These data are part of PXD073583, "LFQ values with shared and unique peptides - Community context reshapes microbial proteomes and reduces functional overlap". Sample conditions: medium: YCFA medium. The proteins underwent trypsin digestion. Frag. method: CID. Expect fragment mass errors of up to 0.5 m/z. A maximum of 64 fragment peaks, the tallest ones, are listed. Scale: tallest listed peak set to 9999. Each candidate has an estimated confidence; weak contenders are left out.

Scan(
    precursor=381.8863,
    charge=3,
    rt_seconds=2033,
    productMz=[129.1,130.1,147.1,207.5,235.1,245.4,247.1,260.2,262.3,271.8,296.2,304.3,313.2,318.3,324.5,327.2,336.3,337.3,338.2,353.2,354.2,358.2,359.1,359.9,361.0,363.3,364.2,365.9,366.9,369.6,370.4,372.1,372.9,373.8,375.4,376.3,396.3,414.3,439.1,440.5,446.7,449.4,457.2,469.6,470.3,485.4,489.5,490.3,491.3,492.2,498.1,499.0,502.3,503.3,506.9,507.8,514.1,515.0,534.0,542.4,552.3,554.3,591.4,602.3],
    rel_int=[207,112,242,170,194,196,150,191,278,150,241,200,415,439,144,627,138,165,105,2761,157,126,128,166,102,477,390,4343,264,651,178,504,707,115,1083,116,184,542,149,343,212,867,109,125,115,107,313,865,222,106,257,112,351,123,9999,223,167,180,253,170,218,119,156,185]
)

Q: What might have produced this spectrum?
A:
1. MDELIKPAVK | almost certain, 99%

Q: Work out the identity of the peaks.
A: 147.1 y1; 365.9 b6^2; 449.4 y8^2; 490.3 b9-H2O^2; 506.9 y9^2

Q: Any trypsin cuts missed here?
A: No, none.

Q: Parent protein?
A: Valine--tRNA ligase (valS, A0A1M5ZU27, Butyrivibrio fibrisolvens), residues 371 to 380.